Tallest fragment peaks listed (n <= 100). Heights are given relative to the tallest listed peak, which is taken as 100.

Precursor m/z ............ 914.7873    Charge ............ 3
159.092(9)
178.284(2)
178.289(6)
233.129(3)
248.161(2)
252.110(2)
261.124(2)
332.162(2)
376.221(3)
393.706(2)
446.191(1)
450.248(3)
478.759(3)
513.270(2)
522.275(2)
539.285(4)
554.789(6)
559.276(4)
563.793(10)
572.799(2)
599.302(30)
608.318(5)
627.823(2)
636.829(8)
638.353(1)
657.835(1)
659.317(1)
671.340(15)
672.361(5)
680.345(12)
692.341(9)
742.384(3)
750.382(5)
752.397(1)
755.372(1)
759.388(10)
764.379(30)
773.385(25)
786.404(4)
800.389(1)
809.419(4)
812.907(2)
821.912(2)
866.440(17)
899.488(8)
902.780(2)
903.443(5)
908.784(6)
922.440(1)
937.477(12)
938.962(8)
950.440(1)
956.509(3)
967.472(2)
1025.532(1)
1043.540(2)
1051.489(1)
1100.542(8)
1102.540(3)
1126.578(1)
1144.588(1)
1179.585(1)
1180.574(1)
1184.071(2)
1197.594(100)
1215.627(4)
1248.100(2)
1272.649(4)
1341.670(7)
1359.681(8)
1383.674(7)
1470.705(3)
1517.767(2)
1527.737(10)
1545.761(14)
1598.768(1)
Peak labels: y2 248.16; y4 376.22; y5 539.29; y6 638.35; y7 752.40; y8 809.42; y9 866.44; y10 937.48; y11 1100.54; y12 1197.59; y12++ 599.30; y13 1383.67; y13++ 692.34; y14 1470.71; y15 1527.74; y16 1598.77; y19++ 922.44; b2 252.11; b4 446.19; b5 559.28; b6 672.36; b7 786.40; b7++ 393.71; b8 899.49; b8++ 450.25; b9 956.51; b9++ 478.76; b10 1043.54; b10++ 522.28; b11 1144.59; b11++ 572.80; b12 1215.63; b12++ 608.32; b13 1272.65; b13++ 636.83; b14 1359.68; b14++ 680.35; b15 1545.76; b15++ 773.39; b16++ 821.91; b17++ 903.44; b18++ 938.96; b19++ 967.47; b22++ 1102.54; b23++ 1184.07; b25++ 1248.10; y12-H2O 1179.59; y12-NH3 1180.57; b10-H2O 1025.53; b10-H2O++ 513.27; b11-H2O 1126.58; b11-H2O++ 563.79; b13-H2O++ 627.82; b14-H2O 1341.67; b14-H2O++ 671.34; b16-H2O++ 812.91; a15 1517.77; parent-H2O+++ 908.78; int(PY-CO) 233.13; int(PY) 261.12; int(PYA) 332.16; immonium W 159.09
Sequence: NHGHIINIGSTAGSWPYAGGNVYGATK, 99%
Mods: none; Elemental formula: C122H180N36O37; Matched intensity: 86%; Bond coverage: 22 of 26; Source protein: NADP-dependent 3-hydroxy acid dehydrogenase YdfG (ydfG, Q8X505); Protein positions: 125-151; Species: Escherichia coli; Order taken from the database: N1-H2, G3-H4, G24-A25, T26-K27

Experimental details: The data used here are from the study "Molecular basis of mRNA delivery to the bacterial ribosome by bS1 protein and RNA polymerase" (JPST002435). This sample is of Escherichia coli origin. Recorded for this sample: fraction: peptide SEC fraction 8. Digestion: trypsin. MS instrument: Orbitrap Fusion Lumos | fragmentation: HCD.